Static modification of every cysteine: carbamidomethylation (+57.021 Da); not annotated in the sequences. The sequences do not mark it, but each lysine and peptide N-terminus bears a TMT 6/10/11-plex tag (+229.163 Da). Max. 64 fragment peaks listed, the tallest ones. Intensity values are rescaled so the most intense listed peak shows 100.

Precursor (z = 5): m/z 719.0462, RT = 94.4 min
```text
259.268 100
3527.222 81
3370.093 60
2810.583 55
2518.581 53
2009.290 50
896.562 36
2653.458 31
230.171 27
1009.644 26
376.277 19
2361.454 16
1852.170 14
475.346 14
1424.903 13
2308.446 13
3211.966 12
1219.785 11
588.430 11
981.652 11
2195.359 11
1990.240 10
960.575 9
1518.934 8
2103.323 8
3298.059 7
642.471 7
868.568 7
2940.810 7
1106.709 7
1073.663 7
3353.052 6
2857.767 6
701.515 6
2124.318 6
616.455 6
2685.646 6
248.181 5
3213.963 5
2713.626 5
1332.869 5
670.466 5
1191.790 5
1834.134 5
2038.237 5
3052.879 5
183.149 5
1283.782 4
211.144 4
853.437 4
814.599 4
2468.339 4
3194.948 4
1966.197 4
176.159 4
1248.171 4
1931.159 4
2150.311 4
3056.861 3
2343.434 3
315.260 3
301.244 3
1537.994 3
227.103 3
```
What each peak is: 376.277 [y1]; 475.346 [y2]; 588.430 [y3]; 701.515 [y4]; 814.599 [y5]; 1424.903 [y10]; 1537.994 [y11]; 2009.290 [y13]; 2124.318 [y14]; 2195.359 [y15]; 2308.446 [y16]; 2518.581 [y18]; 2857.767 [y21]; 1283.782 [b7]; 670.466 [b2-CH4SO]; 896.562 [b4-CH4SO]; 1009.644 [b5-CH4SO]; 1219.785 [b7-CH4SO]; 1332.869 [b8-CH4SO]; 1518.934 [b10-CH4SO]; 1990.240 [b12-CH4SO]; 2103.323 [b13-CH4SO]; 2150.311 [b13-NH3]; 2713.626 [b18-CH4SO]; 3052.879 [b21-CH4SO]; 230.171 [cleaved tag]
Candidate: M(+15.99)KPEIPLLADNKIPIRDELLLVK
How sure: 0.99
PTMs: oxidation on M1
Precursor mass error: -2.1 ppm
Backbone bonds with an ion: 13 of 22
Species: Bacillus subtilis

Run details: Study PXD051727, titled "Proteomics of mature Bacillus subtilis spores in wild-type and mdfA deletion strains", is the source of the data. Sample origin: Bacillus subtilis PY79. Proteins were subjected to digestion with trypsin. Measured on Orbitrap Fusion.